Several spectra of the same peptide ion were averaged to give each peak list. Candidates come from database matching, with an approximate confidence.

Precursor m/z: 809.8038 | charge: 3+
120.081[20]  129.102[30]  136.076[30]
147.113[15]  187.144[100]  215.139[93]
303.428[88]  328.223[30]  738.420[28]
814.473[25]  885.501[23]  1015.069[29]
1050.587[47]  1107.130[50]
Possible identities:
* TLLAAEIKLAQKDFAGAQNLLAK [probable, 90%]
Mods: none; Calculated monoisotopic mass: 2426.3897 Da; Cleavages seen: 6 of 22
Fragment matches:
120.081: imm(F)
129.102: y1-H2O
147.113: y1
187.144: a2
215.139: b2
328.223: b3
738.420: y21 3+
814.473: y8
885.501: y9
1015.069: y19 2+
1050.587: y20 2+
1107.130: y21 2+

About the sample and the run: This one is from Escherichia coli. Fragmentation by HCD.